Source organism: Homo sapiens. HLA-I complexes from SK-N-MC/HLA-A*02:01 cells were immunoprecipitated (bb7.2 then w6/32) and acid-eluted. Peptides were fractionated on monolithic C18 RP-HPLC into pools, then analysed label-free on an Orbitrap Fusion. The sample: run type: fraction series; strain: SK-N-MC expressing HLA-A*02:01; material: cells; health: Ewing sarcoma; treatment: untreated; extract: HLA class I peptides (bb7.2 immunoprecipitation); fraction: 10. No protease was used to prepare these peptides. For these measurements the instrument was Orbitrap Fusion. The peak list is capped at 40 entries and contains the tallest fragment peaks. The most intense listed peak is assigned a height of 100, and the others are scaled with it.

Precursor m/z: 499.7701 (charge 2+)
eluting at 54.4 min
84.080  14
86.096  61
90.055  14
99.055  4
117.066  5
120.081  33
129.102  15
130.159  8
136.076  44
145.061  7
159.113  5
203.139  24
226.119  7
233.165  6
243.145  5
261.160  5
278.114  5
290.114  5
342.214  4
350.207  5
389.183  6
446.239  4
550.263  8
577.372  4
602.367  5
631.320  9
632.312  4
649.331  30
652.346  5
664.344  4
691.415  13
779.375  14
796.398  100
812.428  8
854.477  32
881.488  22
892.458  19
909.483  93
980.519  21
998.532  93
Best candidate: GSYNKVFLA
Match confidence: 0.99
Competing matches: none found
Modified residues: none | Bonds covered: 7 of 8 | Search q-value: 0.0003 | Protein match: 26S proteasome non-ATPase regulatory subunit 8 (PSMD8, P48556) | Protein's organism: Homo sapiens
Peak annotations:
84.080  14 (imm K-NH3)
86.096  61 (imm L/I)
90.055  14 (y1)
99.055  4 (unknown)
117.066  5 (a2)
120.081  33 (imm F)
129.102  15 (unknown)
130.159  8 (unknown)
136.076  44 (imm Y)
145.061  7 (b2)
159.113  5 (unknown)
203.139  24 (y2)
226.119  7 (unknown)
233.165  6 (int. FL-CO)
243.145  5 (int. NK)
261.160  5 (int. FL)
278.114  5 (int. YN)
290.114  5 (b3-H2O)
342.214  4 (int. NKV)
350.207  5 (y3)
389.183  6 (unknown)
446.239  4 (b8-H2O²⁺)
550.263  8 (b5)
577.372  4 (y5)
602.367  5 (unknown)
631.320  9 (b6-H2O)
632.312  4 (unknown)
649.331  30 (b6)
652.346  5 (unknown)
664.344  4 (unknown)
691.415  13 (y6)
779.375  14 (b7-NH3)
796.398  100 (b7)
812.428  8 (unknown)
854.477  32 (y7)
881.488  22 (a8)
892.458  19 (b8-NH3)
909.483  93 (b8)
980.519  21 (unknown)
998.532  93 (precursor)